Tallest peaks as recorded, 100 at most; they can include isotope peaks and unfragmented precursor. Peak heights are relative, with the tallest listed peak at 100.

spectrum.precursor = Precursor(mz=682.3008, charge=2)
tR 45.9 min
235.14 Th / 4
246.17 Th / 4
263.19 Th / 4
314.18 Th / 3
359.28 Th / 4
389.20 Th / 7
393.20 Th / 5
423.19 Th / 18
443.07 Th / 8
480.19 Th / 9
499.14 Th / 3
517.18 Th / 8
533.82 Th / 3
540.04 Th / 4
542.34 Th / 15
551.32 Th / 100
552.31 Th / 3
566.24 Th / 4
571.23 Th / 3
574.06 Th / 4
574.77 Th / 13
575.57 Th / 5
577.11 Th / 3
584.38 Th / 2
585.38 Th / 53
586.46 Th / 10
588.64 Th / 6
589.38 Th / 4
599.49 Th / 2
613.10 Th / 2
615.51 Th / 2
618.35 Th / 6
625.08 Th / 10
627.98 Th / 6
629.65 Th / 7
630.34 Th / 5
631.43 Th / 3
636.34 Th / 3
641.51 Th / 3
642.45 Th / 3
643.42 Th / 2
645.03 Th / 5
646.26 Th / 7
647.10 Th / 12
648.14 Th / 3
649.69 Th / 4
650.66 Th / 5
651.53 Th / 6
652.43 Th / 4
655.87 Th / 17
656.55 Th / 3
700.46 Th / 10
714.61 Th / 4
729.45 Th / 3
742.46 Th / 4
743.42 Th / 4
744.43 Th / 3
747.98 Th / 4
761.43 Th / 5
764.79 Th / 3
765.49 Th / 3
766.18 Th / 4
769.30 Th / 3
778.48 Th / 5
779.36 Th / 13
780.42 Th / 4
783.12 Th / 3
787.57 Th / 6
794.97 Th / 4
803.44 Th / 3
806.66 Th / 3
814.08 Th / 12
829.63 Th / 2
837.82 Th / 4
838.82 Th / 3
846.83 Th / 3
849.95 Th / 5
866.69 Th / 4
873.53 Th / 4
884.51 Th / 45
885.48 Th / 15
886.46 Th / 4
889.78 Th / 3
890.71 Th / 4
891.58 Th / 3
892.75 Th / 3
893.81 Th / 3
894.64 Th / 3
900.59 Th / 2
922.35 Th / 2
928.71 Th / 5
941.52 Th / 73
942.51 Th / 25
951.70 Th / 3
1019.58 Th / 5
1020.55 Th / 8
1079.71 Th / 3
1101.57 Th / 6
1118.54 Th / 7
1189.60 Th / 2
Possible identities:
#1 DFC[Carbamidomethyl]GPSDPEIAR (prob. 0.99)
Modified residues: carbamidomethylation on C3 | Monoisotopic mass: 1362.5874 Da | Intensity explained: 56% | Protein: Nucleoside diphosphate kinase homolog 7 (NME7, A0A8V0XQQ4) | Organism: Gallus gallus | Neutral mass: 1362.587 Da | Order taken from the database: P5-S6, P8-E9
Annotated peaks: y10++ (551.32) | y9 (941.52) | y5 (585.38) | y8 (884.51) | y9 isotope (942.51) | b3 (423.19) | y8 isotope (885.48) | y10-H2O++ (542.34) | b7 (779.36) | y11++ (625.08) | y5 isotope (586.46) | y6 (700.46) | b4 (480.19) | b10 (1118.54) | b6-H2O (646.26) | y10 (1101.57) | a2 (235.14) | y3 (359.28) | y2 (246.17) | b7 isotope (780.42) | b2 (263.19) | b11 (1189.60)

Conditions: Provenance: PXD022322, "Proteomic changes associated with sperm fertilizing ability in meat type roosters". The biological source of the sample is Gallus gallus. Sample details: material: spermatozoa. Proteolysis was carried out with trypsin. For these measurements the instrument was LTQ Orbitrap Velos. MS2 resolution: low (0.5 m/z tolerance).